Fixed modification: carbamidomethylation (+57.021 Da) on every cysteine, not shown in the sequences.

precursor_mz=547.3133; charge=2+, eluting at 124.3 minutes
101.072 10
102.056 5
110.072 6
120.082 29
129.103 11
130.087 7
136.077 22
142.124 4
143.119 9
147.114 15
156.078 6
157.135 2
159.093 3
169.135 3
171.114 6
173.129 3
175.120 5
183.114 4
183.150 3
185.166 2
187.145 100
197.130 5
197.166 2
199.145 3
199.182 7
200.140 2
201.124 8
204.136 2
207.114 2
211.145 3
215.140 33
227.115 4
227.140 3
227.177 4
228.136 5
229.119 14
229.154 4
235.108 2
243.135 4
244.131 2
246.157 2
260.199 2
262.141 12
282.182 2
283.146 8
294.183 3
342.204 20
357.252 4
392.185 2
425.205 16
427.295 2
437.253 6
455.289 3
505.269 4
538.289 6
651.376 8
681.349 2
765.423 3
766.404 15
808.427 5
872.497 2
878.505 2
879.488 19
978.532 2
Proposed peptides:
1. TLIDLLYDK	secure
Chemical formula: C51H84N10O16
Calculated mass: 1092.6067 Da
Error: +4.9 ppm
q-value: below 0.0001
Source protein: Ist2p (IST2, A0A1D8PE41)
Order taken from the database: T1-L2
Ion assignments:
187.145: a2+
215.140: b2+
136.077: imm(Y)
342.204: internal LID
879.488: y7+
425.205: y3+
147.114: y1+
766.404: y6+
229.119: internal ID
262.141: y2+
129.103: y1-H2O+
201.124: internal ID-CO
651.376: y5+
130.087: y1-NH3+
199.182: internal LI-CO
538.289: y4+
197.130: b2-H2O+
227.177: internal LI
505.269: internal DLLY
455.289: internal LIDL
392.185: internal LYD
244.131: y2-H2O+

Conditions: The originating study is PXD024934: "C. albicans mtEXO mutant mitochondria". The sample analysed here came from Candida albicans. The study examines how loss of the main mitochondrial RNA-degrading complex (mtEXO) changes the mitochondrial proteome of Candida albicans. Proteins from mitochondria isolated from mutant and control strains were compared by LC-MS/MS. Conditions of this sample: material: isolated mitochondria; extract: FASP trypsin digest. Peptides were produced with trypsin as the protease. Tandem mass spectra were obtained on LTQ Orbitrap Elite by means of HCD fragmentation.